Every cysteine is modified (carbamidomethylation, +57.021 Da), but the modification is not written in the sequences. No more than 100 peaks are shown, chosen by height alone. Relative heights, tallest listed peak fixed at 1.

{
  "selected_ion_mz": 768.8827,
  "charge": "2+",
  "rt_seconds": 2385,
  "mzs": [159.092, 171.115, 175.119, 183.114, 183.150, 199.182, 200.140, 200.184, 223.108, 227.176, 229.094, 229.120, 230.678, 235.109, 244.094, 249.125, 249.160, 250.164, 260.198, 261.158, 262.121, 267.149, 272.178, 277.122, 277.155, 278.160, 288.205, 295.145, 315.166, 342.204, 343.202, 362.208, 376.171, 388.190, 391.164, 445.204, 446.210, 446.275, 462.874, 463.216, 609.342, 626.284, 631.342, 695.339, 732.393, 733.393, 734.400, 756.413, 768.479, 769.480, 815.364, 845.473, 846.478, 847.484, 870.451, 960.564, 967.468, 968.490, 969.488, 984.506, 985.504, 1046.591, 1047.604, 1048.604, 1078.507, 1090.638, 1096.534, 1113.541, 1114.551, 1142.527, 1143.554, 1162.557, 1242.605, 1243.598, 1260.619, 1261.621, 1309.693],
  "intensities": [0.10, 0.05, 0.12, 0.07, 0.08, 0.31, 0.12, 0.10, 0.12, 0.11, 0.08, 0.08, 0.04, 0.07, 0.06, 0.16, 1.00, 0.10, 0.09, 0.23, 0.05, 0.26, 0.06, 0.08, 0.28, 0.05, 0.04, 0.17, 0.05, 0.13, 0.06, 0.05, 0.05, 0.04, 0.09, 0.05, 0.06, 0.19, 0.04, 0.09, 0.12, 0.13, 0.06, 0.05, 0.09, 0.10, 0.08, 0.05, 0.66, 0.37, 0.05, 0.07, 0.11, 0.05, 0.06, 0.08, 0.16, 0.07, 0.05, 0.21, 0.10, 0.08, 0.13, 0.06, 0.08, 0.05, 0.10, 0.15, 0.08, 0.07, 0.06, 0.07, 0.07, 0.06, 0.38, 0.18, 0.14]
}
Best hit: YIFENNFYWLK
Estimated confidence: 0.99
Modifications: none
Formula: C78H101N15O18
Precursor error: +3.9 ppm
Bond coverage: 8 of 10
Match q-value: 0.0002
Order not fixed by the main ion series: Y1-I2, L10-K11
Ion assignments: 159.09 immonium W, 249.16 a2, 250.16 a2 13C, 260.20 y2, 277.16 b2, 278.16 b2 13C, 391.16 FEN internal, 446.28 y3, 609.34 y4, 756.41 y5, 870.45 y6, 967.47 y7-17, 984.51 y7, 985.50 y7 13C, 1113.54 y8, 1114.55 y8 13C, 1242.61 y9-18, 1243.60 y9-18 13C, 1260.62 y9, 1261.62 y9 13C
Apparently also in the isolation window: LLDFSLLTNQEIK, charge 2, m/z 767.43; its peaks: 227.18 b2, 342.20 b3, 631.34 y5, 732.39 y6, 845.47 y7

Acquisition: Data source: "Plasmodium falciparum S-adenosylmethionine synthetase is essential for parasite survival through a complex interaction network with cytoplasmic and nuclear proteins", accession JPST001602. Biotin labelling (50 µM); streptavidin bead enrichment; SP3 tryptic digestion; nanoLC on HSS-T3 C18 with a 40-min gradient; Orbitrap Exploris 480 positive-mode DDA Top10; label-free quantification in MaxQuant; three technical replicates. Conditions of this sample: organism: Plasmodium falciparum; strain: NF54; extract: streptavidin pull-down of biotinylated proteins; method: nanoLC-MS/MS Orbitrap Exploris 480 DDA positive mode. The enzyme used for digestion was trypsin. Fragmentation was carried out by HCD.